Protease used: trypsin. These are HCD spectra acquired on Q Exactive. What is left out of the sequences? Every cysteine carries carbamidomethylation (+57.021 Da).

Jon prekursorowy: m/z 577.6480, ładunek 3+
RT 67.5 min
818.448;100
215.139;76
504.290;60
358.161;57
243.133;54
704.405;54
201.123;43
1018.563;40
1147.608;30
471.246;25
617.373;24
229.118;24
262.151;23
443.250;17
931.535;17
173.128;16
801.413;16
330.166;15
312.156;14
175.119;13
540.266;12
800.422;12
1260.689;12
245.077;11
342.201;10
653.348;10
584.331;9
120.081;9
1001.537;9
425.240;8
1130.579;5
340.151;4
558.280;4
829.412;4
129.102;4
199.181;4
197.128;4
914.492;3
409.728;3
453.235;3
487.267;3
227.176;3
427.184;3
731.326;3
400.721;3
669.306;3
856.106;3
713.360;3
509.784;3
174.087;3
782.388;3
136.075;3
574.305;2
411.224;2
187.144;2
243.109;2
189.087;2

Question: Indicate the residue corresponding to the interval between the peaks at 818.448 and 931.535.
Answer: That is a gap of 113.087, so it matches leucine or isoleucine (L/I) (residue mass 113.084).

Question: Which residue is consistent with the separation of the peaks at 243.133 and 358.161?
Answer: The spacing of 115.028 matches aspartate (D), whose residue mass is 115.027.

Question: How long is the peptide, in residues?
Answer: Its length is 14 residues.

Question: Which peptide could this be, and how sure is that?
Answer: LEDILESINSIK(+114.04)SR
Confidence: very high
Competing matches: none

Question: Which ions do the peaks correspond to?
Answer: 173.128 [internal-SI-28], 175.119 [y1], 199.181 [internal-IL-28], 201.123 [internal-SI], 215.139 [a2], 227.176 [internal-IL], 229.118 [internal-DI], 243.133 [b2], 245.077 [internal-ED], 262.151 [y2], 330.166 [a3], 340.151 [b3-18], 342.201 [internal-DIL], 358.161 [b3], 400.721 [y6-18(2+)], 409.728 [y6(2+)], 443.250 [a4], 453.235 [b4-18], 471.246 [b4], 487.267 [y3-17], 504.290 [y3], 509.784 [y8(2+)], 574.305 [y9(2+)], 584.331 [b5], 617.373 [y4], 704.405 [y5], 782.388 [b7-18], 801.413 [y6-17], 818.448 [y6], 931.535 [y7], 1001.537 [y8-17], 1018.563 [y8], 1130.579 [y9-17], 1147.608 [y9], 1260.689 [y10]

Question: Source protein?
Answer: Transmembrane emp24 domain-containing protein 5 (Tmed5, Q9CXE7), residues 153 to 166.

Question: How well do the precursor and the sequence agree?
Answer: Referenced to the computed m/z of 577.6476, the error is +0.7 ppm.